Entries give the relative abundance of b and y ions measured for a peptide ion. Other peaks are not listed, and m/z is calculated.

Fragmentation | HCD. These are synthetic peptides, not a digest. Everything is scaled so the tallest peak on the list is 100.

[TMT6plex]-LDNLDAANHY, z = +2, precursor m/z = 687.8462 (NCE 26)
319.140=28 y2
433.183=8 y3
458.281=12 b2
575.257=16 y5
597.309=60 b9++
685.408=8 b4
800.435=52 b5
871.472=16 b6
917.411=8 y8
942.509=32 b7
1056.552=100 b8

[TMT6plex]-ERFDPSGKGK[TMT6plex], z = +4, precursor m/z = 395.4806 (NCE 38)
258.161=6 b2++
281.200=2 y3++
331.695=2 b3++
359.213=3 b1
376.276=28 y1
389.208=100 b4++
401.753=7 y6++
401.882=2 b9+++
433.297=71 y2
437.735=4 b5++
481.251=9 b6++
509.761=12 b7++
561.392=2 y3
573.809=2 b8++
618.414=5 y4
705.446=3 y5
777.409=2 b4

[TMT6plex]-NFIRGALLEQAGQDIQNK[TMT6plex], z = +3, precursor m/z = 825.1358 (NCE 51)
344.213=95 b1
376.276=48 y1
380.737=11 b4++
409.248=8 b5++
444.766=13 b6++
490.319=38 y2
491.282=100 b2
501.308=24 b7++
557.850=11 b8++
604.366=47 b3
618.377=18 y3
622.372=22 b9++
686.401=11 b10++
731.461=8 y4
760.467=6 b4
817.488=5 b5
846.488=5 y5
888.525=5 b6
1001.609=6 b7
1243.736=7 b9

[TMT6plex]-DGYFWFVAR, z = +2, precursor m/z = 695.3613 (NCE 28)
175.119=100 y1
246.156=11 y2
345.197=59 b1
402.219=14 b2
492.293=9 y4
565.282=18 b3
678.372=10 y5
712.350=33 b4
825.441=13 y6
898.430=34 b5
988.504=4 y7
1045.498=56 b6
1144.567=19 b7
1215.604=16 b8

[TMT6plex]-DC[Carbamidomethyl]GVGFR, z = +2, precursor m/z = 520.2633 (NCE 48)
175.119=91 y1
322.187=7 y2
345.197=48 b1
379.209=11 y3
505.228=31 b2
535.299=16 y5
562.249=100 b3
661.318=26 b4
695.329=82 y6
718.339=31 b5

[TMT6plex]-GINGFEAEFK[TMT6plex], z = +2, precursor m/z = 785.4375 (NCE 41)
287.192=100 b1
376.276=58 y1
400.276=38 b2
514.319=41 b3
523.344=50 y2
571.340=37 b4
652.387=17 y3
718.409=28 b5
723.424=23 y4
847.451=42 b6
852.466=10 y5
918.488=19 b7
999.535=4 y6
1047.531=17 b8
1056.556=6 y7
1170.599=4 y8
1194.599=3 b9
1283.683=1 y9

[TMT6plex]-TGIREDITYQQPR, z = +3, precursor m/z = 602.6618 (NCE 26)
175.119=3 y1
272.172=6 y2
329.216=5 b4++
331.218=2 b1
388.239=2 b2
393.737=5 b5++
451.251=100 b6++
501.323=3 b3
507.793=10 b7++
528.289=6 y4
558.317=7 b8++
639.848=6 b9++
691.352=9 y5
703.878=12 b10++
738.384=3 y12++
767.907=22 b11++
792.400=14 y6
816.433=2 b12++
905.484=38 y7
1020.511=3 y8
1149.553=5 y9

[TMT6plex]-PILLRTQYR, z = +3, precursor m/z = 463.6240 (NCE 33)
175.119=68 y1
284.148=5 y4++
327.223=3 b1
338.182=15 y2
362.198=6 y5++
411.792=36 b5++
418.741=8 y6++
440.307=100 b2
462.316=7 b6++
466.241=15 y3
475.283=10 y7++
526.345=53 b7++
531.825=10 y8++
553.391=70 b3
567.289=48 y4
607.877=33 b8++
666.475=11 b4

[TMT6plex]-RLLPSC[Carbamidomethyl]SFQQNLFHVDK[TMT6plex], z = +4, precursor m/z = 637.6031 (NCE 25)
193.639=2 b1++
306.723=7 b3++
364.219=85 y4++
376.276=34 y1
437.753=28 y5++
478.781=7 b6++
491.303=78 y2
494.295=7 y6++
522.297=3 b7++
551.316=10 y7++
590.371=75 y3
595.831=13 b8++
615.346=12 y8++
653.347=100 b14+++
659.861=19 b9++
679.375=6 y9++
686.370=55 b15+++
723.890=24 b10++
724.712=15 b16+++
727.430=51 y4
752.909=6 y10++
780.911=69 b11++
796.425=7 y11++
837.453=76 b12++
874.498=21 y5
910.988=85 b13++
968.483=8 y14++

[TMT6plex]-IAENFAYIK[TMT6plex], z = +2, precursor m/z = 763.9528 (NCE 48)
343.254=100 b1
376.276=65 y1
414.291=48 b2
489.360=24 y2
543.334=41 b3
652.423=12 y3
657.377=51 b4
723.460=7 y4
804.445=25 b5
870.529=2 y5
875.482=17 b6
984.572=2 y6
1038.546=4 b7

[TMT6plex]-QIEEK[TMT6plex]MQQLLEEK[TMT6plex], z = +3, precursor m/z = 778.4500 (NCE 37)
358.229=53 b1
376.276=83 y1
471.313=23 b2
505.318=45 y2
543.832=28 b5++
600.355=23 b3
609.352=28 b6++
634.361=53 y3
673.381=60 b7++
729.398=26 b4
737.410=100 b8++
747.445=64 y4
793.952=66 b9++
802.976=26 y9++
850.495=38 b10++
860.529=36 y5
867.497=19 y10++
915.016=34 b11++
932.018=26 y11++
979.537=21 b12++
988.561=70 y12++
1086.656=6 b5
1116.646=17 y7
1217.696=6 b6
1247.687=15 y8
1473.814=4 b8
1586.898=4 b9